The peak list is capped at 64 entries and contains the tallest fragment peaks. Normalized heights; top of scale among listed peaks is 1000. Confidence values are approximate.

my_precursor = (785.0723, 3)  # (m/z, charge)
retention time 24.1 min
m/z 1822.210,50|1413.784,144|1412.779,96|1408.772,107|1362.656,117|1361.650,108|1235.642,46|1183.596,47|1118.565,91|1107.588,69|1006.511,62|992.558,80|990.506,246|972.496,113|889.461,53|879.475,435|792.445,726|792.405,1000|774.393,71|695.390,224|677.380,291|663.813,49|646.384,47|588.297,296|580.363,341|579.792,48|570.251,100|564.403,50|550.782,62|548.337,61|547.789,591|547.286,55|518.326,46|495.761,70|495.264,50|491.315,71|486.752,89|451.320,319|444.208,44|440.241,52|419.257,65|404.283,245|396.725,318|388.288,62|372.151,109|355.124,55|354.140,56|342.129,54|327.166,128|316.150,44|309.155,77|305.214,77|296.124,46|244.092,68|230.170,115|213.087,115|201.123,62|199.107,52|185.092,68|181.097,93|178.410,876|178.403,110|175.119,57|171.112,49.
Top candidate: (tmtpro)-VSGEDPTQGADLSPDEK(tmtpro) (prob. 99%)
Modifications: a TMTpro tag on the N-terminus and a TMTpro tag on K17
Mass error: +0.4 ppm
Share of listed intensity explained: 64%
Bond coverage: 15 of 16
Neutral mass: 2352.195 Da
Peptide ends: one end was not made by the enzyme
Ion assignments:
m/z 1822.210,50 ?|1413.784,144 ?|1412.779,96 ?|1408.772,107 ?|1362.656,117 b11 13C|1361.650,108 b11|1235.642,46 y9|1183.596,47 ?|1118.565,91 b8|1107.588,69 y7|1006.511,62 ?|992.558,80 y6|990.506,246 b7|972.496,113 b7-18|889.461,53 b6|879.475,435 y5|792.445,726 y4|792.405,1000 b5|774.393,71 b5-18|695.390,224 y3|677.380,291 b4|663.813,49 ?|646.384,47 ?|588.297,296 ?|580.363,341 y2|579.792,48 ?|570.251,100 int. PTQGAD|564.403,50 ?|550.782,62 ?|548.337,61 b3|547.789,591 ?|547.286,55 ?|518.326,46 ?|495.761,70 ?|495.264,50 ?|491.315,71 b2|486.752,89 ?|451.320,319 y1|444.208,44 ?|440.241,52 y5(2+)|419.257,65 ?|404.283,245 b1|396.725,318 y4(2+)|388.288,62 ?|372.151,109 int. QGAD|355.124,55 ?|354.140,56 ?|342.129,54 int. EDP|327.166,128 int. PTQ|316.150,44 int. DLS|309.155,77 int. PTQ-18|305.214,77 tag ion|296.124,46 ?|244.092,68 int. GAD|230.170,115 ?|213.087,115 int. DP|201.123,62 int. LS|199.107,52 int. PT|185.092,68 int. SP|181.097,93 int. PT-18|178.410,876 ?|178.403,110 ?|175.119,57 ?|171.112,49 int. PT-28.

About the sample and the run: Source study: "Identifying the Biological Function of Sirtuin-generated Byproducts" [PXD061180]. Species of origin: Homo sapiens. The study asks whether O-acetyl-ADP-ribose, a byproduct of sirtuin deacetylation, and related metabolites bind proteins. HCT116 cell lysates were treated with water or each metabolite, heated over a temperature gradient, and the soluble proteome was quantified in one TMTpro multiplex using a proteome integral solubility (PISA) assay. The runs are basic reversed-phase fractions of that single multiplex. Experimental condition: strain: HCT116; material: cell lysate; extract: soluble fraction after 48-58 °C heat gradient; multiplexed treatments: water control, O-acetyl-ADP-ribose, ADP-ribose, nicotinamide, NAD, AMP (1 mM each). Protein digestion was performed with trypsin. MS instrument: Orbitrap Fusion Lumos | fragmentation: HCD.